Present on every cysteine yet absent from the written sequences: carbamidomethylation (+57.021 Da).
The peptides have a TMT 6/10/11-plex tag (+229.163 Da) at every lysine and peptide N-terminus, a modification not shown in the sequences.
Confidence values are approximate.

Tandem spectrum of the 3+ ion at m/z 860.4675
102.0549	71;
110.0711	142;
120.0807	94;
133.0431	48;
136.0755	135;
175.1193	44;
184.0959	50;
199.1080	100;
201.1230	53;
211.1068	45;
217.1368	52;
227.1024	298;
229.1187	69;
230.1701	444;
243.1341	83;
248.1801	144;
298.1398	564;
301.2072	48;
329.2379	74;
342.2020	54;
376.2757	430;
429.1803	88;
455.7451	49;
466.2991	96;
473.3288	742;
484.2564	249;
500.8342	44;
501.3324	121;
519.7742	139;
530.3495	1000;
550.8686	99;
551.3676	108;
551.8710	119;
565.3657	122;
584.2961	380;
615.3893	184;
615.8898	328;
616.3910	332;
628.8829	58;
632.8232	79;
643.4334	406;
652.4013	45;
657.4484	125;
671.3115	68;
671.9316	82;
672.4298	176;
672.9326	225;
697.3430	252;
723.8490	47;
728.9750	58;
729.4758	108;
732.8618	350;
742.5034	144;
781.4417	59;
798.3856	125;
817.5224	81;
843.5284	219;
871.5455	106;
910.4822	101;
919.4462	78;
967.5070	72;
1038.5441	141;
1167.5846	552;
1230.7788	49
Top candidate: VHVSEEGAEPEAMLEVLGPK, 99%
PTMs: only the fixed ones | Theoretical neutral mass: 2578.3718 Da | Precursor mass error: +3.4 ppm | Bonds covered: 19 of 19 | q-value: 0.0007 | Protein: Gelsolin (GSN, Q3SX14) | Protein positions: 207-226 | Observed mass: 2578.381 Da | Residues whose order the peaks leave open: none
Ions assigned: 102.0549 immonium E; 110.0711 immonium H; 199.1080 internal-EP-CO; 201.1230 internal-EV-CO; 211.1068 internal-EV-H2O; 227.1024 internal-EP; 229.1187 internal-EV; 230.1701 intact tag; 243.1341 internal-LE; 298.1398 internal-AEP; 329.2379 b1; 342.2020 internal-LEV; 376.2757 y1; 429.1803 internal-PEAM; 455.7451 b6(2+); 466.2991 b2; 473.3288 y2; 484.2564 b7(2+); 519.7742 b8(2+); 530.3495 y3; 565.3657 b3; 584.2961 b9(2+); 632.8232 b10(2+); 643.4334 y4; 652.4013 b4; 671.3115 internal-PEAMLE; 697.3430 b11(2+); 732.8618 b12(2+); 742.5034 y5; 781.4417 b5; 798.3856 b13(2+); 871.5455 y6; 910.4822 b6; 919.4462 b15(2+); 967.5070 b7; 1038.5441 b8; 1167.5846 b9

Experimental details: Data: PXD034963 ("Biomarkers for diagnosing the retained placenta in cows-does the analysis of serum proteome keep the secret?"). Taxon: Bos taurus. Sample conditions: material: serum; time: 12-24 h after calving; mixed groups: retained placenta and physiologic puerperium samples plus pooled internal standard. Peptides were produced with trypsin as the protease. Instrument: Q Exactive.